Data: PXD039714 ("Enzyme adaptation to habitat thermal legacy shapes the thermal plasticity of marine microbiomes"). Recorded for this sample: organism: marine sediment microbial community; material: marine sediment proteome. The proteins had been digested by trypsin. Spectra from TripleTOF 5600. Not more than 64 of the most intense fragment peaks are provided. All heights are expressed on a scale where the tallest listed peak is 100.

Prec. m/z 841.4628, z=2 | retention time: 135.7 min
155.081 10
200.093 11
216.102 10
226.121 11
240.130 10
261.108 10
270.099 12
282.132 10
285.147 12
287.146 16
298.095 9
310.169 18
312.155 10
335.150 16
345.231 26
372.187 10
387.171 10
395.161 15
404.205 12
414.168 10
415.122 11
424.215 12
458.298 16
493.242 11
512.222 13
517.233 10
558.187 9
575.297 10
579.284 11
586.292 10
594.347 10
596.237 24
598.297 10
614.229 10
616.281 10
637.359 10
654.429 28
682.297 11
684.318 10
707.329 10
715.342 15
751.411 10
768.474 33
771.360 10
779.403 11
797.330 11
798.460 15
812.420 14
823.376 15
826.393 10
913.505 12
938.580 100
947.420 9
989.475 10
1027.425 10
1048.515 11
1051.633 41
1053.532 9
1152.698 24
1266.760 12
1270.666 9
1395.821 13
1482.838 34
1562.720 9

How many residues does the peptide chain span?
It contains 16 residues.

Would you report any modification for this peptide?
None to report.

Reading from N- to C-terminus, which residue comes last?
Arginine, R.

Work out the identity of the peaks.
345.231	y3
654.429	y6
768.474	y7
938.580	y9
1152.698	y11
1266.760	y12
1395.821	y13
1482.838	y14

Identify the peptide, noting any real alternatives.
1. QASENTLGLNPVIGLR, firm

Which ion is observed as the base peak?
That peak, m/z 938.580, is y9: the last 9 residues (GLNPVIGLR), charge 1+.

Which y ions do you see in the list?
y3, y6, y7, y9, y11, y12, y13 and y14.